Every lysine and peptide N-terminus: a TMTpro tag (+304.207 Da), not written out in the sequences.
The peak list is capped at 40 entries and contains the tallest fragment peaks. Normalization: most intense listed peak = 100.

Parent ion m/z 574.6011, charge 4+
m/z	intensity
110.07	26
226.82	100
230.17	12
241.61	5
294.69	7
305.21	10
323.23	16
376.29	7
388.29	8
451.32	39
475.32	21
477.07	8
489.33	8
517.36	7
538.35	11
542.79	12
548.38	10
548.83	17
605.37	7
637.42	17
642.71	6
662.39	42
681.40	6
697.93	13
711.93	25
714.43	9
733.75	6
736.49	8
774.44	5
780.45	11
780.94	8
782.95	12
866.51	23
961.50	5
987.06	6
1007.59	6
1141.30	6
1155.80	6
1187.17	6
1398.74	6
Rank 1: ETKEINVHVVSK
Chance of being right: 99%
Modifications: only the fixed ones
Elemental formula: C84[13C]21H178N20[15N]6O29
Observed mass: 2294.375 Da
Residues the ladder does not order: E1-E4
Labelled peaks: 110.07 -> imm H | 305.21 -> whole tag | 451.32 -> y1 | 538.35 -> y2 | 548.83 -> b4²⁺ | 605.37 -> b5²⁺ | 637.42 -> y3 | 662.39 -> b6²⁺ | 711.93 -> b7²⁺ | 736.49 -> y4 | 780.45 -> b8²⁺

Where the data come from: The sample derives from Bdellovibrio bacteriovorus HD100. Experimental condition: strain: HD100 and K-12 MG1655; material: cell pellet; genotype: wild type; medium: Ca/HEPES buffer. The digestion used trypsin. The mass spectrometer used for acquisition was Orbitrap Fusion Lumos.